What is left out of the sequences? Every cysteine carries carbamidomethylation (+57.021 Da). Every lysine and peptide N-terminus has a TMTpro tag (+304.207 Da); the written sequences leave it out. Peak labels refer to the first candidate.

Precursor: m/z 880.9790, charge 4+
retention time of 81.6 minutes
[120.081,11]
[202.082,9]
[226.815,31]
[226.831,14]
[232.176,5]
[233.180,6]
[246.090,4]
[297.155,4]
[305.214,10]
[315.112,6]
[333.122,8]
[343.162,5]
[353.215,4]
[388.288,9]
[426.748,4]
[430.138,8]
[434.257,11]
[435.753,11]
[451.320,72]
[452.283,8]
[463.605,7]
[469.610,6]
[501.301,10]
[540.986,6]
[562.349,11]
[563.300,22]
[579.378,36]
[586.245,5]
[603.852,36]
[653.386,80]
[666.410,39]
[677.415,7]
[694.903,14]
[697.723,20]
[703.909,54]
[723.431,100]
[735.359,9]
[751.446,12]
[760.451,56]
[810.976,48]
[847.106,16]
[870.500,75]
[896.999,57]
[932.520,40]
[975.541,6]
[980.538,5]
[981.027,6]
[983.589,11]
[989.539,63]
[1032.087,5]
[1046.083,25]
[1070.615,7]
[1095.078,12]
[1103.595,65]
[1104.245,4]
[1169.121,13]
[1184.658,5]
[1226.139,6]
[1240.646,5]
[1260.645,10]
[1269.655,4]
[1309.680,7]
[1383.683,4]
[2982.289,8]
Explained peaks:
  451.32 y1+
  579.38 y2+
  666.41 y3+
  723.43 y4+
  870.50 y5+
  435.75 y5++
  983.59 y6+
  1070.62 y7+
  1184.66 y8+
  434.26 b1+
  563.30 b2+
  603.85 b5++
  653.39 b6++
  703.91 b7++
  760.45 b8++
  810.98 b9++
  897.00 b11++
  932.52 b12++
  989.54 b13++
  1046.08 b14++
  1103.60 b15++
  1169.12 b16++
  1226.14 b17++
  1269.66 b18++
  562.35 y2-NH3+
  353.22 y4-H2O++
  426.75 y5-H2O++
  694.90 b7-H2O++
  751.45 b8-H2O++
  980.54 b13-H2O++
  981.03 b13-NH3++
  1095.08 b15-NH3++
  1260.65 b18-H2O++
  202.08 int NS
  246.09 int MN
  315.11 int MNS-H2O
  333.12 int MNS
  343.16 int NLD
  120.08 imm. F
  305.21 intact tag
Sequence: EEPNKVTLTGDANLDMNSLFGSQK 0.90
Elemental formula: C134[13C]21H253N33[15N]6O50S | Theoretical neutral mass: 3519.8701 Da | Error: +4.8 ppm | Matched intensity: 84% | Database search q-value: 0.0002

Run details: The protease used was trypsin. Mass spectrometer used: Orbitrap Fusion Lumos.